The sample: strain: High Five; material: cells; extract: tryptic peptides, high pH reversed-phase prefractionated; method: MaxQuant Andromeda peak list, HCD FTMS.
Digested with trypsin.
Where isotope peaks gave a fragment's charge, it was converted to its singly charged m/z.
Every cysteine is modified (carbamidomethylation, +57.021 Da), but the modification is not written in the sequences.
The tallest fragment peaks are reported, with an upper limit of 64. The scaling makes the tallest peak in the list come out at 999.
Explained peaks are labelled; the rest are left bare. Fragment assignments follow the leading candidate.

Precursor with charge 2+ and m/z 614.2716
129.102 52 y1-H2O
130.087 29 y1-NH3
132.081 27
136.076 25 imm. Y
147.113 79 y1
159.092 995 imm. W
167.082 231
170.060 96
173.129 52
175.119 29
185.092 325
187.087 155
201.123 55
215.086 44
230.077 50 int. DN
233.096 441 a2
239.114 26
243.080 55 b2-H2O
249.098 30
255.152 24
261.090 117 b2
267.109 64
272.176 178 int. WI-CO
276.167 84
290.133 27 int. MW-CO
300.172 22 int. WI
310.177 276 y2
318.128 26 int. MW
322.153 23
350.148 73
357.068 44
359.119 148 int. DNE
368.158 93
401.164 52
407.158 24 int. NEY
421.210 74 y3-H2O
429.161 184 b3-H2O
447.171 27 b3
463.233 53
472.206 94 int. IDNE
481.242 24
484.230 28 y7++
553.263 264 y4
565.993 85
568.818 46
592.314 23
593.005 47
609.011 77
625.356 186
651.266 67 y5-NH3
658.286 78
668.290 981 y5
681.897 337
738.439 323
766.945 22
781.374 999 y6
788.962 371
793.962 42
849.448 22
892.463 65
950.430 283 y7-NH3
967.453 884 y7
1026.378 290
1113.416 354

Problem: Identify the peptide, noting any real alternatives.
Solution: EMWIDNEYK (confidence 99%)

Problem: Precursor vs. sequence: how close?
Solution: The calculated value is m/z 614.2712, and the resulting error is +0.7 ppm.

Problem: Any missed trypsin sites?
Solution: Missed cleavages: none.

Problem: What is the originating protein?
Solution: CCA tRNA nucleotidyltransferase 1, mitochondrial-like (LOC113506729, A0A7E5WYV7, Trichoplusia ni), residues 429 to 437.

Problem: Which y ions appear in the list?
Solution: y1, y2, y4, y5, y6 and y7.